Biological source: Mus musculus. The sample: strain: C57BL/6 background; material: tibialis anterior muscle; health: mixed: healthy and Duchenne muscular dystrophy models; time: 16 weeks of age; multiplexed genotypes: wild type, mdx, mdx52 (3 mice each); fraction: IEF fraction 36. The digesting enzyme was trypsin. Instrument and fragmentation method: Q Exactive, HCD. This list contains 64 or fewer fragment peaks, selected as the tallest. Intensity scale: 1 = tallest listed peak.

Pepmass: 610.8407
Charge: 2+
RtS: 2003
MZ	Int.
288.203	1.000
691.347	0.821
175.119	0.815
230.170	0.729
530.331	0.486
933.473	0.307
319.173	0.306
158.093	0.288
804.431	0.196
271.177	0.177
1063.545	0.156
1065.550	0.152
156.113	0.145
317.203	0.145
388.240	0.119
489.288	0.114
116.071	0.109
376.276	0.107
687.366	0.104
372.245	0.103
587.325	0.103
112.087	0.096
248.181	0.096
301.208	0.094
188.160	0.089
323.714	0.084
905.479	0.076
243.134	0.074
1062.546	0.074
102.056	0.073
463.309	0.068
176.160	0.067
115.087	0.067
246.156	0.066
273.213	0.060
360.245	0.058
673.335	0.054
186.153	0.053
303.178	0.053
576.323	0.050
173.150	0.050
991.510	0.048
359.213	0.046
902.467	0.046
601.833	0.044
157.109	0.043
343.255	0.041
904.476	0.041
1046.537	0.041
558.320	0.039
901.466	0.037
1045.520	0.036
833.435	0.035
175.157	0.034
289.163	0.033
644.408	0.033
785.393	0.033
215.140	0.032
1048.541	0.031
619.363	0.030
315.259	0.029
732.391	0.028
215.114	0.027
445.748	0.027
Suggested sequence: (tmt)-SATSDLELR 99%
Theoretical neutral mass: 1219.6611 Da
Error: +4.7 ppm
Explained intensity: 68%
Bond coverage: 8 of 8
Protein: Striated muscle-specific serine/threonine-protein kinase (Speg, Q62407)
Residues: 490-498
Protein's organism: Mus musculus
Order taken from the database: none
Peak assignments: immonium E (102.056) | immonium R-NH3 (112.087) | y1-H2O (157.109) | y1-NH3 (158.093) | y1 (175.119) | LE-CO internal (215.140) | cleaved tag (230.170) | LE internal (243.134) | y2-NH3 (271.177) | y2 (288.203) | b1 (317.203) | a2 (360.245) | b2 (388.240) | b3 (489.288) | y4 (530.331) | b4 (576.323) | precursor-H2O^2 (601.833) | b5-H2O (673.335) | b5 (691.347) | y6 (732.391) | b6 (804.431) | y7 (833.435) | y8 (904.476) | a7 (905.479) | b7 (933.473)